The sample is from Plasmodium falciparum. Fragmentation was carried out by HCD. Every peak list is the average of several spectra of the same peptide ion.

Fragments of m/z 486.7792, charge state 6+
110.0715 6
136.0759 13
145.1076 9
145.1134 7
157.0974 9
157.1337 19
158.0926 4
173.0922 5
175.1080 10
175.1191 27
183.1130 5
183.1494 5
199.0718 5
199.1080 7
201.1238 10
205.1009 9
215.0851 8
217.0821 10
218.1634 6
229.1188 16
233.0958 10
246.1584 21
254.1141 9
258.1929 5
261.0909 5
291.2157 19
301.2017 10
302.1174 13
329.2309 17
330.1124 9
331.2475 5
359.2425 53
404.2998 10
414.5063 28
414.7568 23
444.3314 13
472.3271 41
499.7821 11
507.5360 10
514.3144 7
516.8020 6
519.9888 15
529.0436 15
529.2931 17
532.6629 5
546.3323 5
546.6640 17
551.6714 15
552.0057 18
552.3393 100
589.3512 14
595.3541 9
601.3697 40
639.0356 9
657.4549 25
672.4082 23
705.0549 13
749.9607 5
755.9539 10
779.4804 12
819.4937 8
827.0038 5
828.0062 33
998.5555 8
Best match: [iTRAQ4plex]-TLIEALDTMEPPK[iTRAQ4plex]RPYDK[iTRAQ4plex]PLR, 0.99
Elemental formula: C123[13C]9H219N32[15N]3O36S
Monoisotopic mass: 2914.6316 Da
Bonds covered: 12 of 20
Peak assignments: 175.12 -> y1 +R, 657.45 -> y4 +K[iTRAQ4plex]PL, 329.23 -> y4++, 516.80 -> y7++ +PYD, 779.48 -> y10++ +PK[iTRAQ4plex]R, 519.99 -> y10+++, 828.01 -> y11++ +P, 552.34 -> y11+++, 595.35 -> y12+++ +E, 639.04 -> y13+++ +M, 246.16 -> b1 +[iTRAQ4plex]-T, 359.24 -> b2 +L, 472.33 -> b3 +I, 601.37 -> b4 +E, 672.41 -> b5 +A, 158.09 -> y1-NH3, 819.49 -> y11-NH3++, 218.16 -> a1, 331.25 -> a2, 444.33 -> a3, 199.07 -> int. DT-H2O, 201.12 -> int. LD-CO, 205.10 -> int. TM-CO, 215.09 -> int. TM-H2O, 217.08 -> int. DT, 229.12 -> int. LD, 233.10 -> int. TM, 261.09 -> int. ME, 136.08 -> immonium Y, 145.11 -> intact tag